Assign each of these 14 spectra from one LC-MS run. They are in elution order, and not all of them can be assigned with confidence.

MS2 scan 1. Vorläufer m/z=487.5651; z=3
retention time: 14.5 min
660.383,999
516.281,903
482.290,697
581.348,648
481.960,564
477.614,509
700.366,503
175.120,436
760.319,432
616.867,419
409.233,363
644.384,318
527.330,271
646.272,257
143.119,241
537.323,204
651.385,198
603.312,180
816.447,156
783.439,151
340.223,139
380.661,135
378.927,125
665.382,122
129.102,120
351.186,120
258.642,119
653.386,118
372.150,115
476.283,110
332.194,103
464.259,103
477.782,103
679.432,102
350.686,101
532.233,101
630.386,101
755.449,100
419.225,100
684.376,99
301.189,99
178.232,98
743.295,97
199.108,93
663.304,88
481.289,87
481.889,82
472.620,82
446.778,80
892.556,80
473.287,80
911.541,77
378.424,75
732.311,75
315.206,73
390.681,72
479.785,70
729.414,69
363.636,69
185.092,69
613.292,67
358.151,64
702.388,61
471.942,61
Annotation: 332.194: y4, 419.225: y5, 516.281: y6, 258.642: y6²⁺, 603.312: y7, 700.366: y8, 350.686: y8²⁺, 532.233: b4, 646.272: b5, 760.319: b6, 380.661: b6²⁺, 129.102: y1-H2O, 743.295: b6-NH3, 372.150: b6-NH3²⁺, 351.186: y8²⁺ iso1
Ranking: {"SRQC[Carbamidomethyl]NNPSPSAGGK selected as M+1": "99%"}
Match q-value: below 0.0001; Order not shown by the fragments: S1-C4, A11-K14

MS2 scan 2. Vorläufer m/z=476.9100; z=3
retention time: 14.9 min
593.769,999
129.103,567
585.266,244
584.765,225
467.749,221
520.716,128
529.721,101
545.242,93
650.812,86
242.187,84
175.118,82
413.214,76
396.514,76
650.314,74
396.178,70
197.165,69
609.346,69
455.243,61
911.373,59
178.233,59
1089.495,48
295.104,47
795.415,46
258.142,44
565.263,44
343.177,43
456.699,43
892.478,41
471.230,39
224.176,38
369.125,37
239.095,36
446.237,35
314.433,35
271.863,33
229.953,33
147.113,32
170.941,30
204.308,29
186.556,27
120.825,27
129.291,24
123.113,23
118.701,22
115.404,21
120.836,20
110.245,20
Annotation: 147.113: y1, 413.214: y3, 1089.495: y9, 545.242: y9²⁺, 593.769: y10²⁺, 396.178: y10³⁺, 650.314: y11²⁺, 242.187: b2, 129.103: y1-H2O, 258.142: y2-H2O, 584.765: y10-H2O²⁺, 224.176: b2-H2O, 396.514: y10³⁺ iso1, 585.266: y10-H2O²⁺ iso1, 650.812: y11²⁺ iso1
Ranking: {"KLPGSTC[Carbamidomethyl]RDHEK selected as M+1": "90%"}
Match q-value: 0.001; Order not shown by the fragments: G4-D9, H10-E11

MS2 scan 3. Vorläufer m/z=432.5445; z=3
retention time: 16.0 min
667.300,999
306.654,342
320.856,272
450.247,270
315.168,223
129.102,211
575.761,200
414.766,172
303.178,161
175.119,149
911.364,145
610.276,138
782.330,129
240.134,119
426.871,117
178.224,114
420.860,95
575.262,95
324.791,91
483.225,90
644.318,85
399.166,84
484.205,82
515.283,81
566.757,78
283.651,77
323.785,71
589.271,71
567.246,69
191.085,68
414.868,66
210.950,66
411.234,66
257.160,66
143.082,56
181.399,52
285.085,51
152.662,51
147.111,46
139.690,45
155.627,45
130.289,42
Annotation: 175.119: y1, 303.178: y2, 450.247: y3, 610.276: y4, 667.300: y5, 782.330: y6, 911.364: y7, 257.160: b2, 315.168: b5²⁺, 575.262: y9-H2O²⁺, 575.761: y9-NH3²⁺, 240.134: b2-NH3, 306.654: b5-NH3²⁺, 426.871: p-NH3³⁺
Ranking: {"KQKEN[Deamidated]GC[Carbamidomethyl]FQR": "99%"}
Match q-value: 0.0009; Order not shown by the fragments: K1-Q2

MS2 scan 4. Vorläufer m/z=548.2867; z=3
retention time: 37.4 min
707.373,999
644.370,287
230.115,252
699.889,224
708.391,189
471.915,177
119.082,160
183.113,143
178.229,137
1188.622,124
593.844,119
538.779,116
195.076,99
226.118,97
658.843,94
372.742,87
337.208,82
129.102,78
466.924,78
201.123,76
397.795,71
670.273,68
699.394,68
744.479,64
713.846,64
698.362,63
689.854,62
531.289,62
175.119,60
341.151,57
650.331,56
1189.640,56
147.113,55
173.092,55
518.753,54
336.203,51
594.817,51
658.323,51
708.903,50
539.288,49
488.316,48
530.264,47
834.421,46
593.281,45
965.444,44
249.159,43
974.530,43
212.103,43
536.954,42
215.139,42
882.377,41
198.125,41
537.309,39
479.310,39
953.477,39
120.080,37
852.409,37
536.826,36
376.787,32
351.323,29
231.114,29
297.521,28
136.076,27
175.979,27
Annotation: 147.113: y1, 744.479: y6, 372.742: y6²⁺, 974.530: y8, 537.309: y9²⁺, 1188.622: y10, 594.817: y10²⁺, 658.843: y11²⁺, 707.373: y12²⁺, 471.915: y12³⁺, 230.115: b2, 129.102: y1-H2O, 650.331: y11-NH3²⁺, 698.362: y12-H2O²⁺, 212.103: b2-H2O, 670.273: internal-PQDVDD
Ranking: {"TQPQDVDDVRITQK": "99%"}
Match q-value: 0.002; Termini: one end was not made by the enzyme; Order not shown by the fragments: T1-Q2, V9-Q13

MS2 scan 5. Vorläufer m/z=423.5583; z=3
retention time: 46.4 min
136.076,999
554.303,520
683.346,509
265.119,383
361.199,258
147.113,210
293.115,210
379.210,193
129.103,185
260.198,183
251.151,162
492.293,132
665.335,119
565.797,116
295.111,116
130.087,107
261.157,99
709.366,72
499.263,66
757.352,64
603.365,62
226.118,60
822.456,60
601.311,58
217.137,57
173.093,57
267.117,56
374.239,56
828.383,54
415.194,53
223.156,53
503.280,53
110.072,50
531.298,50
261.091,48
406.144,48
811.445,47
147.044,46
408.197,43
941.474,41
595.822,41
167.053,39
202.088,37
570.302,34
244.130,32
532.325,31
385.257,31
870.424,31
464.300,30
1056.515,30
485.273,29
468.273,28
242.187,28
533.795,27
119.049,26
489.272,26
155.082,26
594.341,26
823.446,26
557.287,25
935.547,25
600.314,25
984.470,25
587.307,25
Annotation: 147.113: y1, 594.341: y4, 709.366: y5, 822.456: y6, 935.547: y7, 468.273: y7²⁺, 533.795: y8²⁺, 129.103: y1-H2O, 130.087: y1-NH3, 173.093: a2, 136.076: immonium Y
Ranking: {"AEMLLDQYRK selected as M+2": "85%"}
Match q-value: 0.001; Order not shown by the fragments: A1-E2, Q7-R9

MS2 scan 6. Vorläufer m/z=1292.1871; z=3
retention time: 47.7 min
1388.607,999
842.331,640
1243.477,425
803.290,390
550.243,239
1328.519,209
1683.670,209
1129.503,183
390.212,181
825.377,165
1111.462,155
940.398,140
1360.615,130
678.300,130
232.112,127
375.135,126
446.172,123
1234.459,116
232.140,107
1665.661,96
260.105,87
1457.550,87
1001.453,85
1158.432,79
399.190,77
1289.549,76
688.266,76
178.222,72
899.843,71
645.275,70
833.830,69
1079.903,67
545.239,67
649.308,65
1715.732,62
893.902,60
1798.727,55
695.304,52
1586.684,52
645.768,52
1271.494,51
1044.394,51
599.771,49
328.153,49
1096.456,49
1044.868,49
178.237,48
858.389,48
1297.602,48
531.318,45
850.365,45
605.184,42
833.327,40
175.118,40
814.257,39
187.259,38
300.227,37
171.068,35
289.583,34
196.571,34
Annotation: 175.118: y1, 232.140: y2, 390.212: y4, 550.243: y5, 678.300: y6, 825.377: y7, 940.398: y8, 1111.462: y10, 1271.494: y11, 1328.519: y12, 1457.550: y13, 1683.670: y15, 842.331: y15²⁺, 899.843: y16²⁺, 1044.394: y18²⁺, 1079.903: y19²⁺, 1243.477: y22²⁺, 260.105: b2, 375.135: b3, 446.172: b4, 545.239: b5, 1001.453: b9, 1129.503: b10, 1289.549: b11, 645.275: b11²⁺, 1388.607: b12, 1586.684: b14, 1715.732: b15, 858.389: b15²⁺, 893.902: b16²⁺, 1665.661: y15-H2O, 833.327: y15-H2O²⁺, 833.830: y15-NH3²⁺, 1234.459: y22-H2O²⁺, 1798.727: y32-H2O²⁺, 232.112: a2, 1360.615: a12, 328.153: internal-PTE, 399.190: internal-PTEA, 688.266: internal-PTEAC[Carbamidomethyl]E
Ranking: {"C[Carbamidomethyl]VDAVGDRQQC[Carbamidomethyl]VPTEAC[Carbamidomethyl]EDPEEGC[Carbamidomethyl]GNDFQC[Carbamidomethyl]GTGR selected as M+1": "99%"}
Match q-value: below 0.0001; Order not shown by the fragments: C1-V2, G6-Q9, P13-T14, C17-E18, P20-E21, G25-N26, G31-T32

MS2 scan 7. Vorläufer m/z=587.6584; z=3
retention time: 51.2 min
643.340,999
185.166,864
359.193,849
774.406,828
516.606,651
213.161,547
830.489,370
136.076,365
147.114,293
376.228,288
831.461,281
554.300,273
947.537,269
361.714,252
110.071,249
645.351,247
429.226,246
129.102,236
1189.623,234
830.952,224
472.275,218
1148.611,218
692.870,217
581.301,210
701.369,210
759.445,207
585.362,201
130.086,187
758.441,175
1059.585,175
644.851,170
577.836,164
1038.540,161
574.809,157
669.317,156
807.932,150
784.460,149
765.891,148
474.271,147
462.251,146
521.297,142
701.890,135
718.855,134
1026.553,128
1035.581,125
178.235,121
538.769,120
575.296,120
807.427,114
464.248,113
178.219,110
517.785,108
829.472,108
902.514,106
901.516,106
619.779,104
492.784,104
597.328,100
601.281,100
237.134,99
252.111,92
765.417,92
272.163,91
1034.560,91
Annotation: 147.114: y1, 359.193: y3, 472.275: y4, 585.362: y5, 361.714: y6²⁺, 947.537: y9, 474.271: y9²⁺, 1034.560: y10, 517.785: y10²⁺, 1148.611: y11, 574.809: y11²⁺, 643.340: y12²⁺, 692.870: y13²⁺, 462.251: y13³⁺, 774.406: y14²⁺, 516.606: y14³⁺, 830.952: y15²⁺, 554.300: y15³⁺, 213.161: b2, 376.228: b3, 1038.540: b10, 644.851: b12²⁺, 807.427: b15²⁺, 129.102: y1-H2O, 130.086: y1-NH3, 765.891: y14-NH3²⁺, 185.166: a2, 237.134: internal-VH, 252.111: internal-HN, 110.071: immonium H, 136.076: immonium Y, 645.351: b12²⁺ iso1, 807.932: b15²⁺ iso1, 831.461: y15²⁺ iso1
Ranking: {"VLYVHNSPGAHLLPDK selected as M+1": "99%"}
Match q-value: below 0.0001; Order not shown by the fragments: P8-A10, P14-D15

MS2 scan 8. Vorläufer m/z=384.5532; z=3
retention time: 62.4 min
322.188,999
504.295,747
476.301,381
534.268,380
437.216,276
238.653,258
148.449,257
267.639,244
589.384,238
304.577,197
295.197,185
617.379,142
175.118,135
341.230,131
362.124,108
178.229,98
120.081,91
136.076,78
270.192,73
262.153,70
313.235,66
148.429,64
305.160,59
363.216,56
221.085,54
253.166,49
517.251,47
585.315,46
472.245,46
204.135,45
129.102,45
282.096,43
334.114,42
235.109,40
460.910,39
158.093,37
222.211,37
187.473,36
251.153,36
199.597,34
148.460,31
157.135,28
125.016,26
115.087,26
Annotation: 175.118: y1, 322.188: y2, 437.216: y3, 534.268: y4, 267.639: y4²⁺, 270.192: b2, 341.230: b3, 504.295: b4, 617.379: b5, 158.093: y1-NH3, 305.160: y2-NH3, 253.166: b2-NH3, 313.235: a3, 476.301: a4, 589.384: a5, 235.109: internal-AY, 120.081: immonium F, 136.076: immonium Y
Ranking: {"LRAYLPDFR selected as M+1": "99%"}
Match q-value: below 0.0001; Order not shown by the fragments: L1-R2

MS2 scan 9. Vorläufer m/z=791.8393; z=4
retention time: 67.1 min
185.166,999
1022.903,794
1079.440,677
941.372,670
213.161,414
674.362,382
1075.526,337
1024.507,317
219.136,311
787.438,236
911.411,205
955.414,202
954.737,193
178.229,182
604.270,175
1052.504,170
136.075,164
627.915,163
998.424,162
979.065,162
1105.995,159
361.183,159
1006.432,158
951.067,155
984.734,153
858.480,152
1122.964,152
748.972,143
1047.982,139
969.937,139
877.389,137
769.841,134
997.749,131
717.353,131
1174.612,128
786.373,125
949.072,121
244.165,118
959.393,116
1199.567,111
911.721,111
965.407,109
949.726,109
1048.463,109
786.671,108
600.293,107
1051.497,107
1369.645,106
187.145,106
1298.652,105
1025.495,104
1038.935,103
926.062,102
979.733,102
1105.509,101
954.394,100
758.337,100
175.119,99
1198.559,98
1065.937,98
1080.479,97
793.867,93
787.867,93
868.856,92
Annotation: 175.119: y1, 361.183: y3, 604.270: y5, 717.353: y6, 877.389: y7, 1006.432: y8, 1048.463: y17²⁺, 984.734: y24³⁺, 213.161: b2, 954.394: b24³⁺, 185.166: a2
Ranking: {"LVMDVAHIHEEC[Carbamidomethyl]C[Carbamidomethyl]KGNVLEC[Carbamidomethyl]LQDGER and an iron(III) ion in place of three protons (+52.911 Da), position not fixed by the fragments": "40%"}

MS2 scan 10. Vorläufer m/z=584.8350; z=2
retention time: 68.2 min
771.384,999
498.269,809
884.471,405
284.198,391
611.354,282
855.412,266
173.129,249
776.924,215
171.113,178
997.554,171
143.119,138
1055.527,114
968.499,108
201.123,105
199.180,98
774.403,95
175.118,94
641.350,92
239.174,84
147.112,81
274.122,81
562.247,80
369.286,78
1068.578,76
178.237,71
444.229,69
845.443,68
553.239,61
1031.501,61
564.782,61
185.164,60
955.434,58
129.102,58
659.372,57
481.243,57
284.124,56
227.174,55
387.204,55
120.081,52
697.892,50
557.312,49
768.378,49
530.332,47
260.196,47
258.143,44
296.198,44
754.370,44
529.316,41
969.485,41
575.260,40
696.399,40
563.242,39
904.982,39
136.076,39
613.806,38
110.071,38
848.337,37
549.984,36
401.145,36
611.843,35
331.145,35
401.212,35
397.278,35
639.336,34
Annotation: 175.118: y1, 401.212: y3, 498.269: y4, 611.354: y5, 771.384: y6, 884.471: y7, 997.554: y8, 1068.578: y9, 171.113: b2, 284.198: b3, 397.278: b4, 557.312: b5, 481.243: y4-NH3, 754.370: y6-NH3, 143.119: a2, 369.286: a4, 529.316: a5, 199.180: internal-LI-CO, 227.174: internal-LI, 274.122: internal-IC[Carbamidomethyl], 387.204: internal-LIC[Carbamidomethyl]
Ranking: {"VALIC[Carbamidomethyl]LPPER selected as M+1": "99%"}
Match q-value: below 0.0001; Order not shown by the fragments: P8-E9

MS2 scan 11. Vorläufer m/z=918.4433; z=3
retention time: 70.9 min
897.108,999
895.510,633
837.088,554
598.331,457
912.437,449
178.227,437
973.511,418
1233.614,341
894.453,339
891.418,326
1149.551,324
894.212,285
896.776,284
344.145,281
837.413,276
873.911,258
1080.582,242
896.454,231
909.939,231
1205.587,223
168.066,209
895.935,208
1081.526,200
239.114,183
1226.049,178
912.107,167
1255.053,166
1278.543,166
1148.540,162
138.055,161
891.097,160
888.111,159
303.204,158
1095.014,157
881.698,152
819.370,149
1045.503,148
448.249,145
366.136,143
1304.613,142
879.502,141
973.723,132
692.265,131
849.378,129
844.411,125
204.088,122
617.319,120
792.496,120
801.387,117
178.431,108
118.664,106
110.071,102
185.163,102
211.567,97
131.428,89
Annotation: 303.204: y3, 801.387: y7, 1278.543: y11, 1205.587: y20²⁺, 344.145: b3, 973.511: b8, 1233.614: b10, 617.319: b10²⁺, 912.437: b15²⁺, 1045.503: b17²⁺, 1095.014: b18²⁺, 1226.049: b20²⁺, 897.108: p-CH4SO³⁺, 110.071: immonium H
Ranking: {"EDVIFNRVPYLEC[Carbamidomethyl]STEHVM[Oxidation]N[Deamidated]GVK": "60%"}

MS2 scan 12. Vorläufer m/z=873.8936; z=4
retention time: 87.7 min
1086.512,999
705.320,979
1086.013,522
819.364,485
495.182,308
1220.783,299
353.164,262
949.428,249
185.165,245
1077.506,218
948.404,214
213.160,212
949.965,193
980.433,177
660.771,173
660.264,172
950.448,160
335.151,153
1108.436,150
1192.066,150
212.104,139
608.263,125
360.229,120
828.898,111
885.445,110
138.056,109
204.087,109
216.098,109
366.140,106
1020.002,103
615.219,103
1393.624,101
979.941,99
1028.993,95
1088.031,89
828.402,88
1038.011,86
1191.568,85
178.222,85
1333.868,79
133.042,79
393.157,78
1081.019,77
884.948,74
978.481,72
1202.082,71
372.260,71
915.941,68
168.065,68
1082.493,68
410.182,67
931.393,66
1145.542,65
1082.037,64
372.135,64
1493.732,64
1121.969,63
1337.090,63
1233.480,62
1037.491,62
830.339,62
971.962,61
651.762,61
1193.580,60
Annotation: 335.151: y2, 495.182: y3, 608.263: y4, 705.320: y5, 353.164: y5²⁺, 819.364: y6, 410.182: y6²⁺, 948.404: y7, 1108.436: y8, 660.264: y10²⁺, 213.160: b2, 360.229: b3, 828.402: b13²⁺, 884.948: b14²⁺, 1086.013: b18²⁺, 1191.568: b20²⁺, 651.762: y10-NH3²⁺, 185.165: a2, 212.104: internal-PN, 372.135: internal-PNC[Carbamidomethyl], 615.219: internal-PNC[Carbamidomethyl]EN, 133.042: immonium C(cam), 660.771: y10²⁺ iso1, 828.898: b13²⁺ iso1, 885.445: b14²⁺ iso1, 1086.512: b18²⁺ iso1, 1192.066: b20²⁺ iso1
Ranking: {"VLFLTDLHWDHDYLEGTDPNC[Carbamidomethyl]ENPLC[Carbamidomethyl]C[Carbamidomethyl]R selected as M+3": "90%"}
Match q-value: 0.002; Order not shown by the fragments: V1-L2, L4-Y13, E15-D18, P19-N20, C27-R28

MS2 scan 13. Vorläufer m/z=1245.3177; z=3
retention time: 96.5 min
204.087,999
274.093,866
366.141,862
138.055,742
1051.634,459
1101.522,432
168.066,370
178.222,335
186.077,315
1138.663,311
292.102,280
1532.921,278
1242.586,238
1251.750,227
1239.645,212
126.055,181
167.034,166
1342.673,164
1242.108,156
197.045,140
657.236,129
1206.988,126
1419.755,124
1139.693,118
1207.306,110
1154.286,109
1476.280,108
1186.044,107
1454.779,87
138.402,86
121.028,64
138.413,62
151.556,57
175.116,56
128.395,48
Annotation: 175.116: y1, 1051.634: y10, 1138.663: y11, 1251.750: y12, 1532.921: y15, 1419.755: y28²⁺, 1476.280: y29²⁺, 1154.286: y34³⁺
Ranking: {"DSAPAELVLSDGTLPAPELSAEPAILSPTPGALVQLR plus a calcium ion in place of two protons (+37.947 Da), site not determined": "40%"}

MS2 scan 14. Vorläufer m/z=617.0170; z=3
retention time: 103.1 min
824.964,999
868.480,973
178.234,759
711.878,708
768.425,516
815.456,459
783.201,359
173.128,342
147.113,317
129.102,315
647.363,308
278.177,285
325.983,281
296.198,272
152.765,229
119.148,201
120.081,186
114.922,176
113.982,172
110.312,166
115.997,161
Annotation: 147.113: y1, 815.456: y7, 647.363: y11²⁺, 711.878: y12²⁺, 768.425: y13²⁺, 824.964: y14²⁺, 868.480: y15²⁺, 129.102: y1-H2O, 296.198: b3-H2O, 173.128: a2
Ranking: {"LSLLEELTLAENQLLK, carrying a sodium ion in place of a proton (+21.982 Da) at an undetermined site": "40%"}

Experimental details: enzyme=trypsin. Precursors were fragmented using HCD; instrument: Orbitrap Fusion Lumos.